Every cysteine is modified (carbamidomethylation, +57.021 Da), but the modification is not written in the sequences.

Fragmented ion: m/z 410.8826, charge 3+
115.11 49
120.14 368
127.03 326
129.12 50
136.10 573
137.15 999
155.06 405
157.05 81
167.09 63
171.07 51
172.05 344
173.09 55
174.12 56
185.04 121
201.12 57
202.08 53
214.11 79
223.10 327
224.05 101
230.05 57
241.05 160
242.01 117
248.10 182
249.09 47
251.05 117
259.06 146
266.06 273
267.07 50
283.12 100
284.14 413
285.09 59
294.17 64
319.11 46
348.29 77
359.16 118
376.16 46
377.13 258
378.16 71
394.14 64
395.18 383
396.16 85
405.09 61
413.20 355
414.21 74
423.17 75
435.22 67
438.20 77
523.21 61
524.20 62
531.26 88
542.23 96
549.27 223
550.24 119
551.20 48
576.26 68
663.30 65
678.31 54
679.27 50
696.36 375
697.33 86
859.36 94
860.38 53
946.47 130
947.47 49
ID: IGNSYFK[Label:13C(6)15N(2)]EEK[Label:13C(6)15N(2)] (prob. 99%)
PTMs: a heavy SILAC label on K7 and a heavy SILAC label on K10 | Share of listed intensity explained: 51% | Bonds covered: 8 of 9 | Protein match: Stress-induced-phosphoprotein 1 (STIP1, P31948) | Residues: 306-315 | Neutral mass: 1229.626 Da | Stretches of unproven order: I1-G2
Fragment assignments: 137.15 -> y1-H2O, 136.10 -> imm Y, 284.14 -> y2, 155.06 -> y1, 395.18 -> y3-H2O, 696.36 -> y5, 120.14 -> imm F, 413.20 -> y3, 549.27 -> y4, 259.06 -> b5-H2O(2+), 946.47 -> y7, 859.36 -> y6, 531.26 -> y4-H2O or y8(2+), 697.33 -> y5 M+1, 414.21 -> y3 M+1, 678.31 -> y5-H2O, 860.38 -> y6 M+1, 171.07 -> b2

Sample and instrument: This one is from Homo sapiens. The instrument in this experiment was Orbitrap Fusion. Expect fragment mass errors of up to 0.5 m/z.